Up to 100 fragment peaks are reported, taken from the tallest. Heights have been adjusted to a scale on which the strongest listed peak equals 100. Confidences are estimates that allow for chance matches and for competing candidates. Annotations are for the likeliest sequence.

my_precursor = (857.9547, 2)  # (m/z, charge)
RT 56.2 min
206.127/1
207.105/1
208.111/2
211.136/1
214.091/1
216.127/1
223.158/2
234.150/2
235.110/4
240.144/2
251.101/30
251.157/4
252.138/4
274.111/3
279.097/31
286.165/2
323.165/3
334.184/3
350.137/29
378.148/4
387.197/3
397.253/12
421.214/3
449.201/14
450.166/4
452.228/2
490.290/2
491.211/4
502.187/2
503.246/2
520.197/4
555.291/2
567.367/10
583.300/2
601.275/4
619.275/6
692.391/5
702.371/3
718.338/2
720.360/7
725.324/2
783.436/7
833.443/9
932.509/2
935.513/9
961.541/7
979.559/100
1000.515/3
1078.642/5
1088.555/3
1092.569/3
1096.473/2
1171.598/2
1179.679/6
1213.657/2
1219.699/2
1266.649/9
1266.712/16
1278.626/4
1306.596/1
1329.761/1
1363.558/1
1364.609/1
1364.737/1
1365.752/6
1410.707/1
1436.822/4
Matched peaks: 397.253 y3, 567.367 y5, 783.436 y7, 979.559 y9, 490.290 y9++, 1078.642 y10, 1179.679 y11, 1266.712 y12, 1365.752 y13, 1436.822 y14, 279.097 b2, 350.137 b3, 449.201 b4, 961.541 y9-H2O, 619.275 b6-H2O, 718.338 b7-H2O, 251.101 a2, 235.110 internal-YA
Peptide candidates:
  DYAVSTVPVTDGLHLK	99%
Formula: C77H123N19O25
Calculated mass: 1713.8938 Da
Mass error: +0.6 ppm
Cleavages seen: 9 of 15
Neutral mass: 1713.895 Da
Residues whose order the peaks leave open: D1-Y2, P8-V9, T10-D11, G12-L13, H14-K16

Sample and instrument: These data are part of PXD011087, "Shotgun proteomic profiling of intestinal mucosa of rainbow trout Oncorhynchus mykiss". The sample was prepared from Oncorhynchus mykiss. Digest: trypsin. The mass spectrometer used for acquisition was TripleTOF 5600.